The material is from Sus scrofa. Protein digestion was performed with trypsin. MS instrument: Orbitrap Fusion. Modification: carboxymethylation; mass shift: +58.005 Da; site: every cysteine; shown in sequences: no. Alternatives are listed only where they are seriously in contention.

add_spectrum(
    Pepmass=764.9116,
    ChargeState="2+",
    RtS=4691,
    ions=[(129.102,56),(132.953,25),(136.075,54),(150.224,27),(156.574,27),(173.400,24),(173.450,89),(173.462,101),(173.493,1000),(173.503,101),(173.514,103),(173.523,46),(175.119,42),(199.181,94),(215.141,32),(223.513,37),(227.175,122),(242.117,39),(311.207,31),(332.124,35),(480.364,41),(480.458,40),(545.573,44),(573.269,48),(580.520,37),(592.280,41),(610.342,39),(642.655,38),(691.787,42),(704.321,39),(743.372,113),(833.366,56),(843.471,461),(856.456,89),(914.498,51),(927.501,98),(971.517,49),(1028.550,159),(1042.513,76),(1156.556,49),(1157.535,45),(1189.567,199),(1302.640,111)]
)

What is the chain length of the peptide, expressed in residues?
It has 15 residues.

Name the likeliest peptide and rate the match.
LLLCGGAPLSAATQR - 99%

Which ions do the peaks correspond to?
{"175.119": "y1", "843.471": "y8", "914.498": "y9", "971.517": "y10", "1028.550": "y11", "1189.567": "y12", "1302.640": "y13", "227.175": "b2", "199.181": "a2"}
Another precursor seems to contribute: TGSENDALYEYLR, 2+, precursor 765.86. Ions: y5 743.372, y6 856.456, y8 1042.513, y9 1156.556